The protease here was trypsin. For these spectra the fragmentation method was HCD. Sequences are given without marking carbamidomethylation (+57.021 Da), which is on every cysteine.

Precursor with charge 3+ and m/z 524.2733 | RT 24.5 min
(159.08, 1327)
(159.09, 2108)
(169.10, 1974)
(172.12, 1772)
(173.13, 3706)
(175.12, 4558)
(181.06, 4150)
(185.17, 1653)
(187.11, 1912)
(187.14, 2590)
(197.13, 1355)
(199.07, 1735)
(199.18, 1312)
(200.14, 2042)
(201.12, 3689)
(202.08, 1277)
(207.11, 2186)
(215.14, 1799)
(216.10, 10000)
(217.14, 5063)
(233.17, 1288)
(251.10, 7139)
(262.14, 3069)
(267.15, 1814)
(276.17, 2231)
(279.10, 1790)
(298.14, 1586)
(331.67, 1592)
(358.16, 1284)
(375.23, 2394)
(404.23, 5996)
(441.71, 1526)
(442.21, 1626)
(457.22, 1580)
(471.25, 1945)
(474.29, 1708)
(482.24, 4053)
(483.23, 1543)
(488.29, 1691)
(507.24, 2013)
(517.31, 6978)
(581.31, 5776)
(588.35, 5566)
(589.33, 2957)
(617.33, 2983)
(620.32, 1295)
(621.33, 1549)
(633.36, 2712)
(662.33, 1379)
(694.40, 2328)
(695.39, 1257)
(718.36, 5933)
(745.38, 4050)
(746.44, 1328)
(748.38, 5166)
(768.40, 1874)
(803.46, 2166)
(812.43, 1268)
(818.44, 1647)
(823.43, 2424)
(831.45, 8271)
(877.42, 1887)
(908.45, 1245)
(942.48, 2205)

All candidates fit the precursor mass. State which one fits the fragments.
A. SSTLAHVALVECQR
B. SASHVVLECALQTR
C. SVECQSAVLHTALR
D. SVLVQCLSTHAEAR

SASHVVLECALQTR, listed as B.

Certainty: 0.99
Labelled peaks: y1+ = 175.12; y2+ = 276.17; y3+ = 404.23; y4+ = 517.31; y5+ = 588.35; y6+ = 748.38; y7+ = 877.42; b2+ = 159.08; b5+ = 482.24; b6+ = 581.31; b7+ = 694.40; b8+ = 823.43; b9-H2O++ = 483.23